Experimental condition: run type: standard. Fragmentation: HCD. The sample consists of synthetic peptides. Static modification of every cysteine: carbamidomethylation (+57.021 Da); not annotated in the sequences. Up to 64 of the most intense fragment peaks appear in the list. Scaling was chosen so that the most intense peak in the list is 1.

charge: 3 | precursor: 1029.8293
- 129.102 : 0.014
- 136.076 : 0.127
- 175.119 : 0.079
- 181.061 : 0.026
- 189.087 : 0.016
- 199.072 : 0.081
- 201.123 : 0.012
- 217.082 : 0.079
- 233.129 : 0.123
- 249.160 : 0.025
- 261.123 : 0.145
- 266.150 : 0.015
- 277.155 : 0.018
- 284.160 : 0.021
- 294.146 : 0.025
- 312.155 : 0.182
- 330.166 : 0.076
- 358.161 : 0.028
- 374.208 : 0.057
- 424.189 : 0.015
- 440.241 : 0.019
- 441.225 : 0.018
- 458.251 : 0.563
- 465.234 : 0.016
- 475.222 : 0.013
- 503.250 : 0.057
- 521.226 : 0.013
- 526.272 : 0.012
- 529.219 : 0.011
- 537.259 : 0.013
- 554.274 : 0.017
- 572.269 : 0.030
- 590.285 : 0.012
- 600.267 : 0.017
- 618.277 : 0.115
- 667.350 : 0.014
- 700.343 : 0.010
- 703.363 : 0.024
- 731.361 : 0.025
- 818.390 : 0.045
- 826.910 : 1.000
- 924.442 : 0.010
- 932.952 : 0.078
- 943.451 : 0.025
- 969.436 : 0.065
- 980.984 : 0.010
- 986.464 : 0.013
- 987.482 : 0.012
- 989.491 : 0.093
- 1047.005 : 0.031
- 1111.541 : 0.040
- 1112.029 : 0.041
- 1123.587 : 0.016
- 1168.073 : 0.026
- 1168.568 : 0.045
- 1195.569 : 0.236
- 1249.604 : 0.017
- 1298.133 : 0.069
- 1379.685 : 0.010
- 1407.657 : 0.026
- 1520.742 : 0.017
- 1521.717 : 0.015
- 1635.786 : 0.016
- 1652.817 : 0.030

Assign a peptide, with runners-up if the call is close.
ESIYPYLEDIPDPGVNWIPCRDPWR (99%)

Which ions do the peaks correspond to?
imm. Y	136.076
y1	175.119
a2	189.087
b2-H2O	199.072
int. SI	201.123
b2	217.082
int. YP-CO	233.129
int. IY-CO	249.160
int. YP	261.123
int. IY	277.155
b3-H2O	312.155
b3	330.166
int. LED	358.161
int. IYP	374.208
int. YPY	424.189
y3-H2O	440.241
y3-NH3	441.225
y3	458.251
b4-H2O	475.222
int. PYLE	503.250
int. YLED	521.226
int. PCRD	529.219
int. PGVNW	554.274
b5-H2O	572.269
b5	590.285
int. PYLED	618.277
y10^2	700.343
int. PYLEDI	731.361
y13-NH3^2	818.390
y13^2	826.910
y15-NH3^2	924.442
y15^2	932.952
y7-NH3	969.436
y16-NH3^2	980.984
y7	986.464
y16^2	989.491
y17^2	1047.005
y18^2	1111.541
y19^2	1168.073
y19^2 13C	1168.568
y20^2	1249.604
y21^2	1298.133
y13-NH3	1635.786
y13	1652.817

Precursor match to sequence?
That is an error of +2.1 ppm, since the calculated m/z is 1029.8272.

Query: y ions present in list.
y1, y3, y7, y10, y13, y15, y16, y17, y18, y19, y20 and y21.

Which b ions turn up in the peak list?
b2, b3 and b5.